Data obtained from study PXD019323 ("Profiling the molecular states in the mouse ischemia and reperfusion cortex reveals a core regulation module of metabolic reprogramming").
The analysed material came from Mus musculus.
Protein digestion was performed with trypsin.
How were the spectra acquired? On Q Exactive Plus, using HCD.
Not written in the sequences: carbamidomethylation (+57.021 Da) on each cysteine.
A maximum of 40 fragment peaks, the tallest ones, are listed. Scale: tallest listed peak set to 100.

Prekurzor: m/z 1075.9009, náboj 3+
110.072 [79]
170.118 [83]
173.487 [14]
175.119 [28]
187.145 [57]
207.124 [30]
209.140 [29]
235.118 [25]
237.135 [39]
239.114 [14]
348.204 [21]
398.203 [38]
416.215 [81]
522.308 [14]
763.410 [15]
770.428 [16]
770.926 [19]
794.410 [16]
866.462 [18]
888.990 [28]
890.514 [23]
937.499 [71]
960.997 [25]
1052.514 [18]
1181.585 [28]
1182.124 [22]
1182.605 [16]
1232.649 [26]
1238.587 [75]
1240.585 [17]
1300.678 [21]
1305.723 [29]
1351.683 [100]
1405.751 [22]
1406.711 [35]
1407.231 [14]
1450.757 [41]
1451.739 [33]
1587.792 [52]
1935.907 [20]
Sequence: NSK(hib)PIHTTILNPHVHVIGEDAACIAYIR - highly likely
Modified residues: hydroxyisobutyrylation on K3
Explained intensity: 71%
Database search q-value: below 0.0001
Measured neutral mass: 3224.681 Da
Ions assigned: immonium H (110.07); y1 (175.12); PH-28 internal (207.12); HV-28 internal (209.14); PH internal (235.12); HV internal (237.14); HT internal (239.11); PIH internal (348.20); b3-18 (398.20); b3 (416.22); y4 (522.31); b6 (763.41); b13^2+ (770.43); b13^2+ isotope (770.93); y14^2+ (794.41); y7 (866.46); y8 (937.50); y17^2+ (961.00); y9 (1052.51); y10 (1181.59); y11 (1238.59); y23^2+ (1300.68); b11 (1305.72); y12 (1351.68); y25^2+ (1405.75); y13 (1450.76); y14 (1587.79)